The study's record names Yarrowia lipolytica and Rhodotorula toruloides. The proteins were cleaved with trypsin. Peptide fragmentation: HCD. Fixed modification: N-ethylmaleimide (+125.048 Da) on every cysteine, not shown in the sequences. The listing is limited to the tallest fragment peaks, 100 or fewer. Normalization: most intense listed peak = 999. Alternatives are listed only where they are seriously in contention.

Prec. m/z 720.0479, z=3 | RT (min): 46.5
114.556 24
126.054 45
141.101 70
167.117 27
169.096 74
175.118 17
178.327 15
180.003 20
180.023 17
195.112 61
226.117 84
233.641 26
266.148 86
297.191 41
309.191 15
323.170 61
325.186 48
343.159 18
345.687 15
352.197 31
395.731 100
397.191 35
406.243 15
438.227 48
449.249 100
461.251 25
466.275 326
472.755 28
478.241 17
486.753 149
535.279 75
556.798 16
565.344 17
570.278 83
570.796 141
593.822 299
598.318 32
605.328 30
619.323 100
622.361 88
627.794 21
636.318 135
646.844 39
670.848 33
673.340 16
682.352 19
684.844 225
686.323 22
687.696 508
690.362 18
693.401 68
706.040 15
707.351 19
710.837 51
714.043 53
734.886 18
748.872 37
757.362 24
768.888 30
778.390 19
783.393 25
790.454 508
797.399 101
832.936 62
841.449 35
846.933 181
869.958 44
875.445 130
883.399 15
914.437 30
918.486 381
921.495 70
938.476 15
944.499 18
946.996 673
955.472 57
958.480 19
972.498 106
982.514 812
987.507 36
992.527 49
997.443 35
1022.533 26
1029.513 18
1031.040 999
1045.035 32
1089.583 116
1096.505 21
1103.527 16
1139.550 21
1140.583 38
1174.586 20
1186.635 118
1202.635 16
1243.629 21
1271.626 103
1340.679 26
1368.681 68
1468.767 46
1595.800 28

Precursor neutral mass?
Taking the proton mass 1.00728 off the m/z and then multiplying by 3 gives 2157.122 Da.

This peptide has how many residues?
23 residues.

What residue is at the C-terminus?
Residue: arginine (R).

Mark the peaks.
y22++ 1031.040
y21++ 982.514
y20++ 946.996
y22+++ 687.696
y8 790.454
y19++ 918.486
y4 466.275
y12++ 593.822
b15++ 684.844
b19++ 846.933
b11++ 486.753
y12 1186.635
y11 1089.583
b11 972.498
b18++ 797.399
y8++ 395.731
y4-NH3 449.249
b14++ 619.323
y6 622.361
b3 266.148
int(QP) 226.117
b12++ 535.279
int(PA) 169.096
int(PA-CO) 141.101
y9 921.495
b15 1368.681
y7 693.401
y17-NH3++ 832.936
b4 323.170
b2 195.112
b11-NH3 955.472
p-H2O+++ 714.043
y10 992.527
int(PAGV) 325.186
y15 1468.767
y18++ 869.958
y17++ 841.449
int(PPAM) 397.191
y3-NH3 352.197
b17++ 768.888
a2 167.117
y22-NH3++ 1022.533
a15 1340.679
y4++ 233.641
y9++ 461.251
a11 944.499
b8 690.362
y15++ 734.886
b11-NH3++ 478.241
y5 565.344
y1 175.118
b8-NH3 673.340
b8++ 345.687
y20-NH3++ 938.476

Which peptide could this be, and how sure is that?
- PPAGPGGRPGQPPAMPAGVPPPR (confidence 99%)